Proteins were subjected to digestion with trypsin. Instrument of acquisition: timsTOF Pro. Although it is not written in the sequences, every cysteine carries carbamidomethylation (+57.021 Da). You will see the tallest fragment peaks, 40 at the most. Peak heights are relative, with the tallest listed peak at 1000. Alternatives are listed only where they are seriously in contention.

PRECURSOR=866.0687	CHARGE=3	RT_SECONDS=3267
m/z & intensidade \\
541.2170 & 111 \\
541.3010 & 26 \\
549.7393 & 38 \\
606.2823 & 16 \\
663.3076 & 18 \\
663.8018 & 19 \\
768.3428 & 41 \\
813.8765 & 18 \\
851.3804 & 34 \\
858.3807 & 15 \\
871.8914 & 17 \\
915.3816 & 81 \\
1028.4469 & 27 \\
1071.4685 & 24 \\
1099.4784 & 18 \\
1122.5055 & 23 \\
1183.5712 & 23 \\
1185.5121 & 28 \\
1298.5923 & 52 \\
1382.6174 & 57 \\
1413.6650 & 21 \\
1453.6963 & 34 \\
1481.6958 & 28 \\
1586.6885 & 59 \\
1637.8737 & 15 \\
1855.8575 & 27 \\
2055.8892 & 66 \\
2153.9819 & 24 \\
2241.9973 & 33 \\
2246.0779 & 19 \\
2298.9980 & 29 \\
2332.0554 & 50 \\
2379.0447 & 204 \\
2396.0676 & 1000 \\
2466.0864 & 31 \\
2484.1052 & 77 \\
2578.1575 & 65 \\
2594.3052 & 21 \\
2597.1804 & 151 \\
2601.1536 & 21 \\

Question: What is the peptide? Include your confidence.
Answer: LSPGSVGFHQQCINGVM[Oxidation]NLPHCQ
Reliability: very strong

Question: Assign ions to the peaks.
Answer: 541.2170 -> y4, 541.3010 -> b6, 768.3428 -> y6, 851.3804 -> y7-CH4SO, 915.3816 -> y7, 1028.4469 -> y17^2+, 1071.4685 -> y9, 1185.5121 -> y10, 1298.5923 -> b12, 1586.6885 -> y13, 2055.8892 -> y17, 2241.9973 -> y19, 2298.9980 -> y20, 2332.0554 -> y21-CH4SO, 2379.0447 -> y21-NH3, 2396.0676 -> y21, 2466.0864 -> y22-NH3

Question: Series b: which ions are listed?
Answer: b6 and b12.

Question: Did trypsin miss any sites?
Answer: It has none.